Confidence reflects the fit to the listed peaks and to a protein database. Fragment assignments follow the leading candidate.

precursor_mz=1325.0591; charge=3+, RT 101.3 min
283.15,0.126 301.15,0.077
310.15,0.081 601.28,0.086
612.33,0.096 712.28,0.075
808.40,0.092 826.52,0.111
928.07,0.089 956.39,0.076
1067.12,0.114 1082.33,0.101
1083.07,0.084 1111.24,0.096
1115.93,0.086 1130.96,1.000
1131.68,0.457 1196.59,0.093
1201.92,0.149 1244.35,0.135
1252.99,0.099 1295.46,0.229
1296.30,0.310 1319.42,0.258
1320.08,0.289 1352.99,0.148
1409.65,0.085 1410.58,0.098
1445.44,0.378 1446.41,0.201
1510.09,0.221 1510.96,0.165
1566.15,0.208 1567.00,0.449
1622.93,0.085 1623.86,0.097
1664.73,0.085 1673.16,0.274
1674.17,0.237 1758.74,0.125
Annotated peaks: y2 +YK = 310.15; y9 = 1131.68; y18++ = 1082.33; y19++ +P = 1130.96; y22++ +CII = 1295.46; y23++ +D = 1352.99; y24++ +L = 1409.65; y27++ +LEA = 1566.15; y29++ +TL = 1673.16; y29+++ = 1115.93; b3 +EGN = 301.15; b10 = 956.39; b24++ = 1252.99; y13-NH3 = 1567.00; b3-H2O = 283.15; b7-NH3 = 612.33; b8-H2O = 712.28; b9-NH3 = 826.52; a7 = 601.28; precursor-H2O+++ = 1319.42
Possible sequences:
#1 EGNASGITLLEALDCIIPPQRPTNKPLRLPLQDVYK, highly likely
Mods: none; Calculated monoisotopic mass: 3972.1507 Da; Share of listed intensity explained: 57%; Bonds covered: 12 of 35; Measured neutral mass: 3972.155 Da; Order not fixed by the main ion series: E1-N3, A4-I7, T8-L9, E11-A12, C15-I17, P19-N24, K25-L27, R28-V34, Y35-K36

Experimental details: Organism: Xenopus laevis. Protein cleavage by trypsin. Instrument: Orbitrap Fusion; fragmentation: HCD. Fragments were measured at unit resolution, so match them within 0.5 m/z.